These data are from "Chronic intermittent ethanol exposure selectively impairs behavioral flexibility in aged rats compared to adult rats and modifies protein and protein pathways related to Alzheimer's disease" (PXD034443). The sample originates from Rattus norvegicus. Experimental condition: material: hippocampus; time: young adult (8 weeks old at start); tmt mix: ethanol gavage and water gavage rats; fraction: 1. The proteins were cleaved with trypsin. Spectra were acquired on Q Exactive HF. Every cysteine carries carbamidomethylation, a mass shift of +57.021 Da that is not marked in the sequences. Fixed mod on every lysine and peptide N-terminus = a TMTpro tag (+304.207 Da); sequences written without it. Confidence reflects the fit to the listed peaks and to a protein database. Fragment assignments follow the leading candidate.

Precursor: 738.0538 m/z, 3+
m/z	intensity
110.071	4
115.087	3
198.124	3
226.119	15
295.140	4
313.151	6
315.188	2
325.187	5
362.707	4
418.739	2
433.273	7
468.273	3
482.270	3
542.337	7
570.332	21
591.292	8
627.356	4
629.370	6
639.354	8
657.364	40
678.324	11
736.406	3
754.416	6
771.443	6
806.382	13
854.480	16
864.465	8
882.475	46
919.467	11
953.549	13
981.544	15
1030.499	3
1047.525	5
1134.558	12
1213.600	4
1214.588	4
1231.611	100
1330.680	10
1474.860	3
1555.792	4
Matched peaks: y5 591.292 | y6 678.324 | y7 806.382 | y8 919.467 | y9 1047.525 | y10 1134.558 | y11 1231.611 | y12 1330.680 | y14 1555.792 | b2 433.273 | b3 570.332 | b4 657.364 | b5 754.416 | b6 882.475 | b7 981.544 | y9-NH3 1030.499 | y11-H2O 1213.600 | y11-NH3 1214.588 | b4-H2O 639.354 | b5-H2O 736.406 | b6-H2O 864.465 | b7-H2O^2 482.270 | a3 542.337 | a4 629.370 | a6 854.480 | a7 953.549 | internal PQ-CO 198.124 | internal PQ 226.119 | internal SPQ-H2O 295.140 | internal SPQ 313.151 | internal PQV 325.187 | immonium H 110.071
Likeliest peptide: GAHSPQVPSQLQSPMTSR - near certain
Calculated monoisotopic mass: 2211.1391 Da
Precursor mass error: +0.2 ppm
Explained intensity: 94%
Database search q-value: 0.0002
Residues whose order the peaks leave open: G1-A2, P14-R18